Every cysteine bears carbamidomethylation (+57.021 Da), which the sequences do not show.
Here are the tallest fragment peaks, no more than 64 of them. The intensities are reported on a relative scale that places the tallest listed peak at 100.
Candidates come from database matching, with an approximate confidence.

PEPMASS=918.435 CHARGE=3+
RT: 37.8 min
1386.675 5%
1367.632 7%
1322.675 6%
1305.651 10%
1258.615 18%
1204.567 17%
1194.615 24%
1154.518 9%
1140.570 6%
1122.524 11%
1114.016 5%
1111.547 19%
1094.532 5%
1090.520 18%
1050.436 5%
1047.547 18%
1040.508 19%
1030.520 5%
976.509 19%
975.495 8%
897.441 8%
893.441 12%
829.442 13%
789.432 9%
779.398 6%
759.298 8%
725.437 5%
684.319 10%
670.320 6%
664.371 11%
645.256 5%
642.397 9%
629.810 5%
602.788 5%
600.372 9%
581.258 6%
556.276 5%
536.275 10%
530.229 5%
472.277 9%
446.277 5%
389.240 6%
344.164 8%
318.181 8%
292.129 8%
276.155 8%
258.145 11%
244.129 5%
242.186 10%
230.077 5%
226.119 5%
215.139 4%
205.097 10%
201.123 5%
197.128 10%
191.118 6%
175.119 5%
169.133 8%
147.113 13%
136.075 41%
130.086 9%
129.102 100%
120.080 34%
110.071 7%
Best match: FGIKPVM(+15.99)GEDNYQFAFNDKM(+15.99)IEK
Confidence: 0.99
Modified residues: oxidation on M7 and oxidation on M20 | Formula: C124H185N29O38S2 | Calculated mass: 2752.2877 Da | Matched intensity: 88% | Backbone bonds with an ion: 19 of 22 | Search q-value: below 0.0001 | Observed mass: 2752.283 Da
Assigned peaks: 120.080 -> imm. F, 129.102 -> y1-H2O, 130.086 -> y1-NH3, 136.075 -> imm. Y, 147.113 -> y1, 169.133 -> int(PV-CO), 197.128 -> int(PV), 205.097 -> b2, 230.077 -> int(DN), 242.186 -> int(IK), 244.129 -> int(DK), 258.145 -> y2-H2O, 276.155 -> y2, 292.129 -> int(YQ), 318.181 -> b3, 344.164 -> int(PVM(+15.99)), 389.240 -> y3, 446.277 -> b4, 472.277 -> y4-CH4SO, 530.229 -> int(PVM(+15.99)GE), 536.275 -> y4, 556.276 -> y9²⁺, 600.372 -> y5-CH4SO, 602.788 -> b11²⁺, 629.810 -> y10²⁺, 642.397 -> b6, 645.256 -> int(PVM(+15.99)GED), 664.371 -> y5, 684.319 -> b12²⁺, 725.437 -> b7-CH4SO, 779.398 -> y6, 789.432 -> b7, 829.442 -> y7-CH4SO, 893.441 -> y7, 975.495 -> b9, 976.509 -> y8-CH4SO, 1040.508 -> y8, 1047.547 -> y9-CH4SO, 1090.520 -> b10, 1111.547 -> y9, 1122.524 -> y19-CH4SO²⁺, 1140.570 -> b11-CH4SO, 1154.518 -> y19²⁺, 1194.615 -> y10-CH4SO, 1204.567 -> b11, 1258.615 -> y10, 1322.675 -> y11-CH4SO, 1367.632 -> b12, 1386.675 -> y11

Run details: This sample is of Prevotella intermedia ATCC 25611 = DSM 20706 origin. Protease for the digest: trypsin. Instrument = Orbitrap Fusion Lumos.